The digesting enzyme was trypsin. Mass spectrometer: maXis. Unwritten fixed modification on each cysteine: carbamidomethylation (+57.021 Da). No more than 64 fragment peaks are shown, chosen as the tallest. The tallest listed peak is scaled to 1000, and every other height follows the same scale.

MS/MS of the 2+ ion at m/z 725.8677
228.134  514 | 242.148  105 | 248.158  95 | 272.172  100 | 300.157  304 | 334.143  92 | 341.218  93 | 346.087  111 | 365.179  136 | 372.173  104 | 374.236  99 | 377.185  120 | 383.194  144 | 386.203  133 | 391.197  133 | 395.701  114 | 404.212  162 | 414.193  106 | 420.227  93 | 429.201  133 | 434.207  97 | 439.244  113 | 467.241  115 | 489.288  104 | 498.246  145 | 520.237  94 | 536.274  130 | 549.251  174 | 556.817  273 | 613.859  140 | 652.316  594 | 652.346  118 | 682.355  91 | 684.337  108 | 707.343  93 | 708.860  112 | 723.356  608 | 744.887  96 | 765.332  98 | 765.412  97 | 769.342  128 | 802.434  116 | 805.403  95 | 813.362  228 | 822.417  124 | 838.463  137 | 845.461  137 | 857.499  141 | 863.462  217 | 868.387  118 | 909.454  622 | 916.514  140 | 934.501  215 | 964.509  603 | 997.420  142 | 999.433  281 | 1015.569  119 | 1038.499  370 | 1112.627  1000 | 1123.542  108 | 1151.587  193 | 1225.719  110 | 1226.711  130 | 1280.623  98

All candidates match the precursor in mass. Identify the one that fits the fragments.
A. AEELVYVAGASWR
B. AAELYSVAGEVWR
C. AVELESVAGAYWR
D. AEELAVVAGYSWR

Answer: C
Matched b and y ion counts: 1 for A, 1 for B, 8 for C and 0 for D.

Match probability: 99%
Peak annotations:
- 228.13: internal-VAG
- 300.16: b3
- 372.17: internal-ELE
- 652.32: y5
- 723.36: y6
- 805.40: y7-NH3
- 822.42: y7
- 909.45: y8
- 1038.50: y9
- 1151.59: y10
- 1280.62: y11